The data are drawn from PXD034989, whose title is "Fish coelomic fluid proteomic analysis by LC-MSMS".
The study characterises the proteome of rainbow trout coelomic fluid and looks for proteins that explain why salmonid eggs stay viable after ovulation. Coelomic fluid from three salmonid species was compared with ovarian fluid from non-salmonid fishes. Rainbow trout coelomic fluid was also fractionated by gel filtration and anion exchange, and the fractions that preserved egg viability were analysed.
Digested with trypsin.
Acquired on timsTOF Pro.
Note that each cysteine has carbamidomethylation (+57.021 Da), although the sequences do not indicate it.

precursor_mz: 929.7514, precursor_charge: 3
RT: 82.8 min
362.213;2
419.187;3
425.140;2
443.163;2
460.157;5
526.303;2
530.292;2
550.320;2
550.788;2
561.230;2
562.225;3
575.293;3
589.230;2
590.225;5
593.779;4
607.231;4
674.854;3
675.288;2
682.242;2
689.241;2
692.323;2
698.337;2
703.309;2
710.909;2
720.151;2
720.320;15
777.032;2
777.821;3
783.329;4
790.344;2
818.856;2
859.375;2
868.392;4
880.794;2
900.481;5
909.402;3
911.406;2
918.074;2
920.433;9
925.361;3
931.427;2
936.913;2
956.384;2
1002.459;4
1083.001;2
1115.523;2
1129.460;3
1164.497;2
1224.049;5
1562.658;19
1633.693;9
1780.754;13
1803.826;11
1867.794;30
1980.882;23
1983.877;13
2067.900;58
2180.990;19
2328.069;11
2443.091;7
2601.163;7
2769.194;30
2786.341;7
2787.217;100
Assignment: GEGTDFLSLSFAPNTWHSM[Oxidation]CATWR
Reliability: good, 90%
Alternative assignments: -
Modifications: oxidation on M19
Chemical formula: C123H175N33O38S2
Theoretical neutral mass: 2786.2217 Da
Precursor mass error: +3.8 ppm
Backbone bonds with an ion: 10 of 23
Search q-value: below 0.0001
Protein match: Pentraxin family member (LOC116049527, A0A8D0CY19)
Residues: 94-117
Peak labels:
b6-H2O+ 589.230
b6+ 607.231
a7+ 692.323
b7+ 720.320
b9+ 920.433
y12+ 1562.658
y13+ 1633.693
y14+ 1780.754
y15+ 1867.794
y16+ 1980.882
y17+ 2067.900
y18+ 2180.990
y19+ 2328.069
y20+ 2443.091
y22+ 2601.163
precursor+ 2787.217